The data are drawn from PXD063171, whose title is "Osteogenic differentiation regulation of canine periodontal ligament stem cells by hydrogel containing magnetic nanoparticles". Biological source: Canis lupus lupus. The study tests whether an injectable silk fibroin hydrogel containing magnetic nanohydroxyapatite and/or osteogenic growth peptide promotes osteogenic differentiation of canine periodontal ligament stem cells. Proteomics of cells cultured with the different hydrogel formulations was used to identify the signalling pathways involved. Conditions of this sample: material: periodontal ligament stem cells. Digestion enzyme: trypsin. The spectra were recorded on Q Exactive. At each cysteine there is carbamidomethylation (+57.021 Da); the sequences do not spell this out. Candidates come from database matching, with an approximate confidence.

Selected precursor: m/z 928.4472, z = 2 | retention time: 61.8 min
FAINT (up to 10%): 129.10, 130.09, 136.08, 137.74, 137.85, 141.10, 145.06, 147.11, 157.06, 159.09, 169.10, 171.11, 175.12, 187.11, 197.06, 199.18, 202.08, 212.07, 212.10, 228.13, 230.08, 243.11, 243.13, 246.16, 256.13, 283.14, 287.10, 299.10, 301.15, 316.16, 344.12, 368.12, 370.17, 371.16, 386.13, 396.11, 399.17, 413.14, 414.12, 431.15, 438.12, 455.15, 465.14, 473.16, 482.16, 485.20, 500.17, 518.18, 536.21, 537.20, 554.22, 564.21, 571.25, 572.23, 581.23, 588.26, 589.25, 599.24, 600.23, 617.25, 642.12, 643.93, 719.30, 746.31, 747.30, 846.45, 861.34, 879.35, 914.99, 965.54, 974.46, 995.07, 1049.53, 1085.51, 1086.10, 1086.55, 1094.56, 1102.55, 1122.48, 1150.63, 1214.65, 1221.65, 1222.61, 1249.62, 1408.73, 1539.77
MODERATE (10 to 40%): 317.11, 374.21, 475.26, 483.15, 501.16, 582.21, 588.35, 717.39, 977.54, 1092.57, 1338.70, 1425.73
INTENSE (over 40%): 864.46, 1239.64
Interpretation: SGGDNSVFDIFELTGAAR
Est. probability: 99%
Other candidates: -
Mods: none
Molecular formula: C80H122N22O29
Calculated monoisotopic mass: 1854.8748 Da
Mass error: +2.7 ppm
Explained intensity: 71%
Bond coverage: 15 of 17
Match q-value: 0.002
Precursor neutral mass: 1854.880 Da
Peptide ends: one end was not made by the enzyme
Marked peaks: y1 +R (175.12), y2 +A (246.16), y4 +GA (374.21), y5 +T (475.26), y6 +L (588.35), y7 +E (717.39), y8 +F (864.46), y9 +I (977.54), y10 +D (1092.57), y11 +F (1239.64), y12 +V (1338.70), y13 +S (1425.73), y14 +N (1539.77), b2 +SG (145.06), b3 +G (202.08), b4 +D (317.11), b5 +N (431.15), b6 +S (518.18), b7 +V (617.25), b9 +FD (879.35), y8-H2O (846.45), y11-NH3 (1222.61), b4-H2O (299.10), b5-H2O (413.14), b5-NH3 (414.12), b6-H2O (500.17), b6-NH3 (501.16), b7-H2O (599.24), b7-NH3 (600.23), b8-H2O (746.31), b8-NH3 (747.30), b9-H2O (861.34), b11-NH3 (1122.48), int. SV-H2O (169.10), int. SV (187.11), int. DN (230.08), int. EL (243.13), int. NSV-H2O (283.14), int. GDN (287.10), int. NSV (301.15), int. GGDN (344.12)